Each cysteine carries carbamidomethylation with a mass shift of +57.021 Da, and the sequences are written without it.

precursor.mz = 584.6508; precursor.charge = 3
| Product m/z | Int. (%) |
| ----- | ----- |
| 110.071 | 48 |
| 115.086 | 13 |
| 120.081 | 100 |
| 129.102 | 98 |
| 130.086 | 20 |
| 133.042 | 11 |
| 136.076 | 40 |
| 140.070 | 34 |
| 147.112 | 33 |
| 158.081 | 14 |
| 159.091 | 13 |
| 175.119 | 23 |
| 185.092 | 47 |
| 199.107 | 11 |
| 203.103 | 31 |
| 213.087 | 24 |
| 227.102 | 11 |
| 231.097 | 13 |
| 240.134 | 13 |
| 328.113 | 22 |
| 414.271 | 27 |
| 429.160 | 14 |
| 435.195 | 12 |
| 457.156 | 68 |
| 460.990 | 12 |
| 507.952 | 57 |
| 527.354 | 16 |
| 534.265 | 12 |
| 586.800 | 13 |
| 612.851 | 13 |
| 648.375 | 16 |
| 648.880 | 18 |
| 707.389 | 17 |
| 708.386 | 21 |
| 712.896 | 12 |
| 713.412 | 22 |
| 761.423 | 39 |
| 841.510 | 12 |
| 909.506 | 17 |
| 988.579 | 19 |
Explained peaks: 120.081 is Imm-F | 129.102 is y1-H2O | 507.952 is y14³⁺ | 110.071 is Imm-H | 761.423 is y14²⁺ | 147.112 is y1 | 203.103 is a2 | 414.271 is y4 | 213.087 is b2-H2O | 713.412 is y7 | 130.086 is y1-NH3 | 988.579 is y9 | 648.880 is y12²⁺ iso1 | 648.375 is y12²⁺ | 527.354 is y5 | 612.851 is y11²⁺ | 231.097 is b2 | 534.265 is internal PEAHV | 712.896 is y13²⁺ | 435.195 is internal PEAH | 841.510 is y8 | 199.107 is internal TP | 227.102 is internal PE
Likeliest peptide: ETPEAHVFKADLPGLK - 80%; else ETPEAHVFKADIPGLK - 20%
Neutral mass: 1750.931 Da

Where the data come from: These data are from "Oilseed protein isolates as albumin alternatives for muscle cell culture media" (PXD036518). Sample conditions: organism: Brassica napus; material: rapeseed protein isolate; extract: alkaline extraction, acid precipitation, soluble at pH 7.2, ultrafiltration 3 kDa. Enzyme used for proteolysis: trypsin. Acquired on Orbitrap Exploris 480 with HCD.